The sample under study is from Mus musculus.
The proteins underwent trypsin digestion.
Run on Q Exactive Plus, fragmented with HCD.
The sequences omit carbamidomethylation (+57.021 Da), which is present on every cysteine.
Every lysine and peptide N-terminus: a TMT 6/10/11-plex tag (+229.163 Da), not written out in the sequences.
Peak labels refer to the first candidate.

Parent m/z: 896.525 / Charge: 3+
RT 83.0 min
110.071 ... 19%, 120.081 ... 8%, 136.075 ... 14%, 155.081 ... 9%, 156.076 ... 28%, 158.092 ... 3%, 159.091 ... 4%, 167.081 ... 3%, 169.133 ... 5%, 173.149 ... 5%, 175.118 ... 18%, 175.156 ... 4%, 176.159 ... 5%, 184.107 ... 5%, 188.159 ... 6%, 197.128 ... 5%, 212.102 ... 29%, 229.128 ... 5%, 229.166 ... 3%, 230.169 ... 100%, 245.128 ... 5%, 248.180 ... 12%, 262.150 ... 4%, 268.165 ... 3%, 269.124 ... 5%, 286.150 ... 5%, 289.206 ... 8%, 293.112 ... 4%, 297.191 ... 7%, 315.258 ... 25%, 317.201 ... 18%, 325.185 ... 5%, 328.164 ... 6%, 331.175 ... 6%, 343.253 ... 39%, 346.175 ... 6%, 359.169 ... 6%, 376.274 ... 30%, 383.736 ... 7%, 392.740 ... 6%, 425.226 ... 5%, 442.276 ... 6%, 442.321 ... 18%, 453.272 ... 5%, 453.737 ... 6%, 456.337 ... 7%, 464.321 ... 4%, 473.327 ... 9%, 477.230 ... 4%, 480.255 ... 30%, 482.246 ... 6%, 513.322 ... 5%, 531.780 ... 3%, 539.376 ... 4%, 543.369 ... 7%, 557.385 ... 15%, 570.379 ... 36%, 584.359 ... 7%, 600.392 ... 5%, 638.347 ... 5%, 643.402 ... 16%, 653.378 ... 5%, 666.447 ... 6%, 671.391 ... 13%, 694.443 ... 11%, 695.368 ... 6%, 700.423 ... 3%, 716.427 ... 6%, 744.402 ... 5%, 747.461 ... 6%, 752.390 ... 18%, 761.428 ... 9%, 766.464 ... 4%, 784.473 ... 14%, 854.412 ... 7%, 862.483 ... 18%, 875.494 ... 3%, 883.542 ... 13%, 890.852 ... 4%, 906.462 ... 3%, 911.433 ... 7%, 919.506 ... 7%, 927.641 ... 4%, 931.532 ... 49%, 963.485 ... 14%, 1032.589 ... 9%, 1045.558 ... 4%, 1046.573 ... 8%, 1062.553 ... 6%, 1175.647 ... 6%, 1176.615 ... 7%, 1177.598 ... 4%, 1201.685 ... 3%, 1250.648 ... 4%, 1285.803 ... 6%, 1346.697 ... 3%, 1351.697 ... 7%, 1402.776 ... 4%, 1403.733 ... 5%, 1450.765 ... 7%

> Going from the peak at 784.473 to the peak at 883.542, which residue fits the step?
Between the peaks lies a gap of 99.069, matching valine (V), for which the residue mass is 99.068.

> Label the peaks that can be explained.
y1 (376.274); y2 (473.327); y3 (570.379); y4 (927.641); y4^2 (464.321); y7 (1285.803); y7^2 (643.402); y8^2 (700.423); b1 (317.201); b3 (513.322); b4 (584.359); b5 (671.391); b6 (784.473); b7 (883.542); b9 (1175.647); b11 (1402.776); b5-H2O (653.378); b6-H2O (766.464); a1 (289.206); precursor-NH3^3 (890.852); PVA internal (268.165); LNP internal (325.185); PNF internal (359.169); PNFK internal (716.427); F immonium (120.081); Y immonium (136.075); whole tag (230.169)

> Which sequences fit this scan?
SPVASIVYELNPNFKPPK
How sure: 99%
Alternatives: none

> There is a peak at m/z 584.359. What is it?
The ion b4 accounts for m/z 584.359: the first 4 residues (SPVA), charge 1+.

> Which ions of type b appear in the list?
b1, b3, b4, b5, b6, b7, b9 and b11.